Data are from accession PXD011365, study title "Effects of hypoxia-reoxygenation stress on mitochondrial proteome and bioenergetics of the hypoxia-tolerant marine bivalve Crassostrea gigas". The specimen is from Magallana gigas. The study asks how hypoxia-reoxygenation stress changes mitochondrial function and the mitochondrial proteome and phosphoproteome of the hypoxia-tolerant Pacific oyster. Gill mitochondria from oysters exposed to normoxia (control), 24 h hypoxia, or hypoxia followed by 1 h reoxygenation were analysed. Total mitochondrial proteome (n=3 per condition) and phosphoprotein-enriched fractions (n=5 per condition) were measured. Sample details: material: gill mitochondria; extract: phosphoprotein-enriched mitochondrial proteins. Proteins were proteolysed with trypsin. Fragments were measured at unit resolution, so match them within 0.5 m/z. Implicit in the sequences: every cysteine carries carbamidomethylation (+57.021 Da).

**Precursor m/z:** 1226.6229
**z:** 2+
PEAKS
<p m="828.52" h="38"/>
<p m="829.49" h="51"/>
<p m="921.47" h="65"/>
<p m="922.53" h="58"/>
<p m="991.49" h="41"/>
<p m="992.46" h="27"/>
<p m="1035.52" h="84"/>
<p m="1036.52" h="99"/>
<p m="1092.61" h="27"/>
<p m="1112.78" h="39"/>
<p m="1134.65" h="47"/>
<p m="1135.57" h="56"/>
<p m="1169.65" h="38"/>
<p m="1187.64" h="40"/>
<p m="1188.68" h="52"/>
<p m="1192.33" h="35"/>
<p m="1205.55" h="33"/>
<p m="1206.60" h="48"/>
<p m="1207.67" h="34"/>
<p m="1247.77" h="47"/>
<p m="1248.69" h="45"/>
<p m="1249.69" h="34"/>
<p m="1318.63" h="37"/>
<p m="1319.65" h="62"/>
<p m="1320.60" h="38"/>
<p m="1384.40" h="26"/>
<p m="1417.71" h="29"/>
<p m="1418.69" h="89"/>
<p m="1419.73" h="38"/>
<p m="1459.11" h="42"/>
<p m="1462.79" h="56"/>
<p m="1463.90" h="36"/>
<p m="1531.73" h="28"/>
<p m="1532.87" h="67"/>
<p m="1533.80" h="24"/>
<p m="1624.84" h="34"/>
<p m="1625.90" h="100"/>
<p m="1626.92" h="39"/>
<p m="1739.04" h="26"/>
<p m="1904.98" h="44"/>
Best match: DDVFTHLYTLIVNPDNSYVVK, probability 90%
Mods: none; Chemical formula: C113H170N26O35; Calculated mass: 2451.2322 Da; Error: -0.4 ppm; Share of listed intensity explained: 34%; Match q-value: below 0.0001; Order not fixed by the main ion series: D1-L7, P14-K21
Labelled peaks: 828.52 (b7), 921.47 (y8), 991.49 (b8), 992.46 (b8 isotope), 1035.52 (y9), 1092.61 (b9), 1134.65 (y10), 1187.64 (b10-H2O), 1205.55 (b10), 1247.77 (y11), 1248.69 (y11 isotope), 1318.63 (b11), 1417.71 (b12), 1531.73 (b13), 1624.84 (y14)